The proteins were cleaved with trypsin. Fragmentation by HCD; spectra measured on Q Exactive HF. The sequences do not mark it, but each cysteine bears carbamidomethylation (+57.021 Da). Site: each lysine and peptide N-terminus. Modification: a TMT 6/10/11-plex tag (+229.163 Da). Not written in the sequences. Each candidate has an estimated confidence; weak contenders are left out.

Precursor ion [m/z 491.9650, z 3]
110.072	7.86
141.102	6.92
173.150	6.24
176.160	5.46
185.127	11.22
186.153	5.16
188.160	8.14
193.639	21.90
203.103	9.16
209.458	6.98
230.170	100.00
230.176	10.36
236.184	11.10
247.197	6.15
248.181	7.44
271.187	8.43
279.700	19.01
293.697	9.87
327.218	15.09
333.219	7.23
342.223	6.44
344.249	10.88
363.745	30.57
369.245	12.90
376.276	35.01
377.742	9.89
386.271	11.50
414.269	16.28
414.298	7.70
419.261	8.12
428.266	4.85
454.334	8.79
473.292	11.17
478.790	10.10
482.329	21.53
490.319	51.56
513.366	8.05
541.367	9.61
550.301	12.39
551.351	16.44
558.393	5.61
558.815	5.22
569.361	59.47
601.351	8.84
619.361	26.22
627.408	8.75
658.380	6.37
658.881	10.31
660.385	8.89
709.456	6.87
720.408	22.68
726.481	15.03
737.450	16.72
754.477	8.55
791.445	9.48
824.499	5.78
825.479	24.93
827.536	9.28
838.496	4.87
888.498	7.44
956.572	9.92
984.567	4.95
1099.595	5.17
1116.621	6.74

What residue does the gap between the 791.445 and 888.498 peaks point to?
Observed difference: 97.053. Matching residue: proline (P). Residue mass: 97.053.

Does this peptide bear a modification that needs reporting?
No modification to report.

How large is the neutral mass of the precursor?
1472.873 Da. Working: subtract the proton mass 1.00728 from the m/z, then multiply by 3.

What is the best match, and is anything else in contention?
1. RLSPATENK (confidence 99%)

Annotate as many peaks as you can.
193.639 = b1(2+), 230.170 = tag ion, 293.697 = b3(2+), 333.219 = b4-H2O(2+), 342.223 = b4(2+), 376.276 = y1, 377.742 = b5(2+), 386.271 = b1, 419.261 = b6-H2O(2+), 428.266 = b6(2+), 473.292 = y2-NH3, 482.329 = b2-NH3, 490.319 = y2, 558.393 = a3, 569.361 = b3-NH3, 601.351 = y3-H2O, 619.361 = y3, 720.408 = y4, 726.481 = a5, 737.450 = b5-NH3, 754.477 = b5, 791.445 = y5, 838.496 = b6-NH3, 888.498 = y6, 956.572 = a7, 984.567 = b7

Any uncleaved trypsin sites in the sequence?
The enzyme failed to cut after R1, giving a count of 1.

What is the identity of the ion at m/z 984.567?
mz=984.567; ion=b7; description=the first 7 residues (RLSPATE), charge 1+

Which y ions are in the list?
y1, y2, y3, y4, y5 and y6.

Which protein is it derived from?
Nuclear pore complex protein Nup93 (NUP93, Q8N1F7), residues 362 to 370.